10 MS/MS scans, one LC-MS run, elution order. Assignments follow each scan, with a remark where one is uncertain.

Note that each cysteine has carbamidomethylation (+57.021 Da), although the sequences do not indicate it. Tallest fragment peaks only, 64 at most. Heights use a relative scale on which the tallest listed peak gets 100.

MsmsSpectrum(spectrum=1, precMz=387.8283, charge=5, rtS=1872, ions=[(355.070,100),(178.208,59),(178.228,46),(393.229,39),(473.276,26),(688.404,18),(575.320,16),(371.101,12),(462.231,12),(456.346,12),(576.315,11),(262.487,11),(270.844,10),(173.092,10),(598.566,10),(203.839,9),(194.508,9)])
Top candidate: K(+114.04)KPQKVAGGAAPSKPASAK
Certainty: very low, 25%
Close rivals: KK(+114.04)PQKVAGGAAPSKPASAK, very low, 20%; KKPQK(+114.04)VAGGAAPSKPASAK, very low, 15%
Measured neutral mass: 1934.105 Da
Labelled peaks under the best match: 262.487 = y8^3, 393.229 = y8^2, 473.276 = y5, 688.404 = y7

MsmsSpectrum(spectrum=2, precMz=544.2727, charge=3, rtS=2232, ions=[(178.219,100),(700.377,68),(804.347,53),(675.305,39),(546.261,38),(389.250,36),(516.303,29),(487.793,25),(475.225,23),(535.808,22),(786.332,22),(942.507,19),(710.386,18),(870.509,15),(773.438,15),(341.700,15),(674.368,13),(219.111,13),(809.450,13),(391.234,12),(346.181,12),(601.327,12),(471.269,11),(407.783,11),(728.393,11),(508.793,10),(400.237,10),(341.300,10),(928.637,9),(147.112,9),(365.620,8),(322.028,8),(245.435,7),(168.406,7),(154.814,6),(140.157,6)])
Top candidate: EK(+114.04)KEVVEEAENGR
Certainty: low, 50%
Close rivals: EKK(+114.04)EVVEEAENGR, low, 50%
Measured neutral mass: 1629.796 Da
Labelled peaks under the best match: 346.181 = y3, 475.225 = y4, 546.261 = y5, 675.305 = y6, 710.386 = b5-H2O, 728.393 = b5, 786.332 = y7-H2O, 804.347 = y7, 809.450 = b6-H2O

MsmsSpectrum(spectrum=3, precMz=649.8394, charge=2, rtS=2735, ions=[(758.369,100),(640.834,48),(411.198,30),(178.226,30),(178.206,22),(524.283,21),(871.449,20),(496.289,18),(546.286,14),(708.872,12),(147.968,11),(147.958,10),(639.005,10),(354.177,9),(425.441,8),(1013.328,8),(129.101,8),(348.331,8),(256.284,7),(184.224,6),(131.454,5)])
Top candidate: QGK(+114.04)IPDEELR
Certainty: fairly high, 90%
Calculated mass: 1297.6626 Da; Cleavages seen: 3 of 9; Measured neutral mass: 1297.664 Da
Labelled peaks: 411.198 = b3-NH3, 524.283 = b4-NH3, 546.286 = y4, 640.834 = parent-H2O^2, 758.369 = y6, 871.449 = y7

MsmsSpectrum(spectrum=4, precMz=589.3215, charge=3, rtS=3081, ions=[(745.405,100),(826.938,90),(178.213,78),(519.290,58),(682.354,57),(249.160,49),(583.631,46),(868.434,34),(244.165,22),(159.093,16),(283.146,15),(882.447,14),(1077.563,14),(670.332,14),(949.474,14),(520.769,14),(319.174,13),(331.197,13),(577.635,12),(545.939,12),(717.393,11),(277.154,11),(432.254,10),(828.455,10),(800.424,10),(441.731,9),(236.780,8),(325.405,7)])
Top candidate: IYGK(+114.04)IKEENFVSPK
Certainty: fairly high, 85%
Calculated mass: 1764.9410 Da; Cleavages seen: 6 of 13; Measured neutral mass: 1764.943 Da
Labelled peaks: 244.165 = y2, 249.160 = a2, 277.154 = b2, 331.197 = y3, 745.405 = y12^2, 826.938 = y13^2, 949.474 = y8, 1077.563 = y9

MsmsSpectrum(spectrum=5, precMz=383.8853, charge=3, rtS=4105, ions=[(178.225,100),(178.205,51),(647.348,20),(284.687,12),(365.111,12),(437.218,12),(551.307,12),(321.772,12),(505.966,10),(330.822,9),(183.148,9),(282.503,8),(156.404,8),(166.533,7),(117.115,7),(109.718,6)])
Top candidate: K(+114.04)FLPLFDR
Certainty: fairly high, 90%
Calculated mass: 1148.6342 Da; Cleavages seen: 2 of 7; Measured neutral mass: 1148.634 Da
Labelled peaks: 437.218 = y3, 647.348 = y5

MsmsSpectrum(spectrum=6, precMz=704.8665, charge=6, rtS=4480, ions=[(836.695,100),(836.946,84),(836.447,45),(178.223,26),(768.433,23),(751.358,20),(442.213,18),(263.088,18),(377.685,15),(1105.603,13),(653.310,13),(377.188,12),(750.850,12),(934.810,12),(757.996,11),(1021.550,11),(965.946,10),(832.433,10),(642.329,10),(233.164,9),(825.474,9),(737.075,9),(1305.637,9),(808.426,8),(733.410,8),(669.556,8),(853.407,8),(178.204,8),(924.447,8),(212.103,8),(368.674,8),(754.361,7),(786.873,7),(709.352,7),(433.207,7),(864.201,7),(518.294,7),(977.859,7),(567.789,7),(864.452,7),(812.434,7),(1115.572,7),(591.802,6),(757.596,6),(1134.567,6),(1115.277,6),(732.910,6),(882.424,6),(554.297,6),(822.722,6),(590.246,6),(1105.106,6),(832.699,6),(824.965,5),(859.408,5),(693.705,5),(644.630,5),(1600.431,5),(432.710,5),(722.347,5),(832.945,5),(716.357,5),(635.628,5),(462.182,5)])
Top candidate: MPNVPNTQPAIMKPTEEHPAYTQIAKEHALAQAELLK(+114.04)
Certainty: medium, 80%
Close rivals: MPNVPNTQPAIMKPTEEHPAYTQIAK(+114.04)EHALAQAELLK, very low, 5%
Measured neutral mass: 4223.155 Da
Labelled peaks under the best match: 442.213 = b4, 653.310 = b6, 732.910 = y12^2, 733.410 = y12^2 M+1, 737.075 = y19^3, 754.361 = b7, 768.433 = y13^2, 824.965 = y14^2, 859.408 = b23^3, 882.424 = b8, 934.810 = y24^3, 1105.106 = y19^2, 1105.603 = y19^2 M+1

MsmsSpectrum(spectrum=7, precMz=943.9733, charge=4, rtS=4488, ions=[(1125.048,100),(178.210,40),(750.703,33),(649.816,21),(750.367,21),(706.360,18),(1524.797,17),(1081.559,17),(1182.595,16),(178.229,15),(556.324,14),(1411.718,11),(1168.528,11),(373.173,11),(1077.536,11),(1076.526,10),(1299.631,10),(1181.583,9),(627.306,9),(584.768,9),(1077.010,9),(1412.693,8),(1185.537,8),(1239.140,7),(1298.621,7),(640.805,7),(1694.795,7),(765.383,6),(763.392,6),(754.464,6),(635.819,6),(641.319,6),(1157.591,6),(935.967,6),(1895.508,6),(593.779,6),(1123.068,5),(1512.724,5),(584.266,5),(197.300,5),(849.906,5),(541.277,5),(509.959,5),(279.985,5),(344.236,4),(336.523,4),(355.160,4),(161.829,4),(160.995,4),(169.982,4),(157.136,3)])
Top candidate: KDEPK(+114.04)SGEEALIIPPDAVAVDCKDPDDVVPVGQR
Certainty: medium, 75%
Close rivals: K(+114.04)DEPKSGEEALIIPPDAVAVDCKDPDDVVPVGQR, very low, 15%
Measured neutral mass: 3771.864 Da
Labelled peaks under the best match: 355.160 = b3-H2O, 373.173 = b3, 541.277 = y10^2, 556.324 = y5, 584.266 = b10-H2O^2, 584.768 = b10-NH3^2, 640.805 = b11-H2O^2, 649.816 = b11^2, 706.360 = b12^2, 750.367 = y21^3, 750.703 = y21^3 M+1, 754.464 = y7, 849.906 = y15^2, 1076.526 = y20^2, 1081.559 = y10, 1125.048 = y21^2, 1157.591 = b32^3, 1168.528 = b10-NH3, 1181.583 = y22^2, 1185.537 = b10, 1298.621 = b11, 1299.631 = b11 M+1, 1411.718 = b12, 1524.797 = b13

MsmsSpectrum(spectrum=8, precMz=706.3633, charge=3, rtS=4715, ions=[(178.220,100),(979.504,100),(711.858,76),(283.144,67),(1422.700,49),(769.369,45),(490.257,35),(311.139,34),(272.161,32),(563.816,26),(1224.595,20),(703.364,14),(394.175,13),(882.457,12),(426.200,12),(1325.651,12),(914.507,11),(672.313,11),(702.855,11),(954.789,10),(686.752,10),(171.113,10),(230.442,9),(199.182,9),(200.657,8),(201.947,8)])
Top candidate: YFTLGLPTGSTPLGCYK(+114.04)K
Certainty: fairly high, 90%
Calculated mass: 2116.0663 Da; Cleavages seen: 7 of 17; Measured neutral mass: 2116.068 Da
Labelled peaks: 171.113 = int LG, 272.161 = int TLG, 283.144 = a2, 311.139 = b2, 394.175 = b3-H2O, 490.257 = y7^2, 702.855 = y12-H2O^2, 711.858 = y12^2, 769.369 = y5, 882.457 = y6, 979.504 = y7, 1224.595 = y10, 1325.651 = y11, 1422.700 = y12

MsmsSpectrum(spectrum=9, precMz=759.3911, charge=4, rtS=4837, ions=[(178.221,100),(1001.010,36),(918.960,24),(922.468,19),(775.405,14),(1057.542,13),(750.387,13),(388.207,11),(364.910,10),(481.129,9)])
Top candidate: LHGLPEQFLYGTATK(+114.04)HLTYNDFINK
Certainty: low, 55%
Close rivals: LHGLPEQFLYGTATKHLTYNDFINK(+114.04), very low, 5%
Measured neutral mass: 3033.535 Da
Labelled peaks under the best match: 388.207 = b7^2, 775.405 = b7, 918.960 = y15^2, 922.468 = b8

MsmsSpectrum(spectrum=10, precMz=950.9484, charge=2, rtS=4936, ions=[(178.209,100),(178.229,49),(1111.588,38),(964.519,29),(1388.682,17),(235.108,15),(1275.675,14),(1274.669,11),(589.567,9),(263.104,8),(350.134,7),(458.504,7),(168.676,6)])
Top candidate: DFSYNYFGFK(+114.04)TLER
Certainty: fairly high, 90%
Calculated mass: 1899.8792 Da; Cleavages seen: 6 of 13; Measured neutral mass: 1899.882 Da
Labelled peaks: 235.108 = a2, 263.104 = b2, 350.134 = b3, 964.519 = y7, 1111.588 = y8, 1274.669 = y9, 1275.675 = y9 M+1, 1388.682 = y10

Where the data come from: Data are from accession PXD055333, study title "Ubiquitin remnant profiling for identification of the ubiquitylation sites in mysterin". The sample was taken from Homo sapiens. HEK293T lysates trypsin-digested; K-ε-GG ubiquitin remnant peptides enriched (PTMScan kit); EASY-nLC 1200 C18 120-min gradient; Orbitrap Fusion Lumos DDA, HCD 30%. The sample: strain: HEK293T; material: cells; genotype: mysterin wild type overexpression; extract: K-ε-GG ubiquitin remnant peptide enrichment. Enzymatic digestion was performed using trypsin. For these measurements the instrument was Orbitrap Fusion Lumos and fragmentation was done by HCD.